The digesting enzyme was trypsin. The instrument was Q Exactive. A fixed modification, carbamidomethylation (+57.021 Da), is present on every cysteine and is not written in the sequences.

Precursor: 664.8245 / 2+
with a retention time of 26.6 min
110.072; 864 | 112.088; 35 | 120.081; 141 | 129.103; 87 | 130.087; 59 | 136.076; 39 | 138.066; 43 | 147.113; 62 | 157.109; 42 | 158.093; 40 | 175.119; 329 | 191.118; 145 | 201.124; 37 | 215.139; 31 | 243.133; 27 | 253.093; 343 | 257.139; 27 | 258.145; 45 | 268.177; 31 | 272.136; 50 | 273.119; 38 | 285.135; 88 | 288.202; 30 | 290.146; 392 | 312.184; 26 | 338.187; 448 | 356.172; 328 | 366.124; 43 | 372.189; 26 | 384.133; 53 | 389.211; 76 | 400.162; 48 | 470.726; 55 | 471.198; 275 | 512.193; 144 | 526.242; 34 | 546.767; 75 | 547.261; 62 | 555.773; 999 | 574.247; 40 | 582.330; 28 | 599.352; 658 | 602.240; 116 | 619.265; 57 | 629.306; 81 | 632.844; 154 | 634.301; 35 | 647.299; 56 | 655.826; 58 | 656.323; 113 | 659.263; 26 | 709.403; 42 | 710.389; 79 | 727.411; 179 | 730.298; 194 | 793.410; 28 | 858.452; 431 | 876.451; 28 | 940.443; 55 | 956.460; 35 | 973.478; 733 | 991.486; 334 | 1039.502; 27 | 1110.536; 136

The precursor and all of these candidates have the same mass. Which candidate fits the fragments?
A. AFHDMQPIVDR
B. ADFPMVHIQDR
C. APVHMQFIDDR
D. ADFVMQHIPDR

A

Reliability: 99%
Peaks accounted for: y9++ = 555.77; imm(H) = 110.07; y8 = 973.48; y5 = 599.35; y7 = 858.45; y2 = 290.15; int(HD) = 253.09; y1 = 175.12; b3 = 356.17; b4 = 471.20; b6 = 730.30; y6 = 727.41; a2 = 191.12; int(HDMQ) = 512.19; imm(F) = 120.08; y9 = 1110.54; b5 = 602.24; int(FH) = 285.14; y10++ = 629.31; y6-NH3 = 710.39; y3 = 389.21; y9-H2O++ = 546.77; y9-NH3++ = 547.26; parent-H2O++ = 655.83; b8++ = 470.73; b8 = 940.44; int(HDM) = 384.13; y2-H2O = 272.14; int(FHD) = 400.16; y1-H2O = 157.11; y6-H2O = 709.40; y1-NH3 = 158.09; a5 = 574.25; y2-NH3 = 273.12; imm(R-NH3) = 112.09; y8-NH3 = 956.46; y5-NH3 = 582.33; b9 = 1039.50; int(FH-CO) = 257.14; y3-NH3 = 372.19